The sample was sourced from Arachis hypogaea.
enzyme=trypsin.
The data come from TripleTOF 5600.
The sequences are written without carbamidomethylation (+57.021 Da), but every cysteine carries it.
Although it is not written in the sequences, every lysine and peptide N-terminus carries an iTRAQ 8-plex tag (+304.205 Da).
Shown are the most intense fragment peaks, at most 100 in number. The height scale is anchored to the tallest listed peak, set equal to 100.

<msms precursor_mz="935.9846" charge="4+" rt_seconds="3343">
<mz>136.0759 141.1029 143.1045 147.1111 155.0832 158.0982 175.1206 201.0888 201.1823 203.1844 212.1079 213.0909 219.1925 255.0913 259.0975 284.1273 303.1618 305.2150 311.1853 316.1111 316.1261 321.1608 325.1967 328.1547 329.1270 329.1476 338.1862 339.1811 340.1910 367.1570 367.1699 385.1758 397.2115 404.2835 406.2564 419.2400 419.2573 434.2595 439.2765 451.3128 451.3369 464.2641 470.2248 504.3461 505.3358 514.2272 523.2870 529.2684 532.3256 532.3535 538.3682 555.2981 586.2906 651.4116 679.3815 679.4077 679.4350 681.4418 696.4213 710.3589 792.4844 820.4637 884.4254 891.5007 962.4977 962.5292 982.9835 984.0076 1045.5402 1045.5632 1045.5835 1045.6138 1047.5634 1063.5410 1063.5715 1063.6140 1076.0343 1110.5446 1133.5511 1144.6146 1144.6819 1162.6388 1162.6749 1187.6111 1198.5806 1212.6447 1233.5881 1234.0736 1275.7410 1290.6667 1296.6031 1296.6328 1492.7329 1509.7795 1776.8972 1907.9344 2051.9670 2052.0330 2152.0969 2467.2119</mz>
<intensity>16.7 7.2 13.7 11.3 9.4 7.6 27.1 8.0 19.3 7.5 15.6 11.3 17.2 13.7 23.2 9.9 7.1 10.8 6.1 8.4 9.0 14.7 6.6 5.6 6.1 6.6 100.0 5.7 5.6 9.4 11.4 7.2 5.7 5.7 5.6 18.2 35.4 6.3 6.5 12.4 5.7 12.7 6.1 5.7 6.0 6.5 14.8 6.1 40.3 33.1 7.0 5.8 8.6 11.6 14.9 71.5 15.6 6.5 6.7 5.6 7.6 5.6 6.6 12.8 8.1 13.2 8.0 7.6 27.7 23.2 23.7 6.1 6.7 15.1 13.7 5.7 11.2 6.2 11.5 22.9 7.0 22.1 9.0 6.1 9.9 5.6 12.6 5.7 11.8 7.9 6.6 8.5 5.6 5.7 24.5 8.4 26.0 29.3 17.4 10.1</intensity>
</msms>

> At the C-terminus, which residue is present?
R, arginine.

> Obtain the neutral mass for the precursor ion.
3739.909 Da, where the mass equals 4 times (m/z − 1.00728).

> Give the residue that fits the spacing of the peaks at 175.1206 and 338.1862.
Taking the difference yields 163.0656, in agreement with tyrosine (Y), residue mass 163.0633.

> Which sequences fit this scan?
NIFPDATVIAEDVSGMPGLGRPVSEGGIGFDYR
Certainty: 99%

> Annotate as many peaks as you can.
136.0759 (immonium Y), 155.0832 (internal-PG), 175.1206 (y1), 201.0888 (internal-AE), 305.2150 (tag ion), 316.1111 (internal-AED), 321.1608 (y2-NH3), 329.1476 (y5²⁺), 338.1862 (y2), 419.2573 (b1), 470.2248 (internal-PVSEG), 504.3461 (a2), 651.4116 (a3), 679.4077 (b3), 884.4254 (y8), 891.5007 (b5), 962.5292 (b6), 982.9835 (y19²⁺), 1045.5632 (b7-H2O), 1063.5715 (b7), 1076.0343 (y21²⁺), 1133.5511 (y22²⁺), 1144.6146 (b8-H2O), 1162.6388 (b8), 1233.5881 (y24²⁺), 1275.7410 (b9), 1296.6328 (y12), 1492.7329 (y14-NH3), 1776.8972 (b14), 1907.9344 (y18), 2051.9670 (y20)

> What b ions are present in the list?
b1, b3, b5, b6, b7, b8, b9 and b14.

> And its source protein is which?
1,4-alpha-glucan-branching enzyme 1, chloroplastic/amyloplastic (Ahy_A08g037742, A0A445BRM6), residues 463 to 495; it is shared, with other genes numbering 1.

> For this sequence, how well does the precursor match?
By calculation the m/z is 935.9778, which means an error of +7.2 ppm.

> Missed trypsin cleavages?
Count: 0.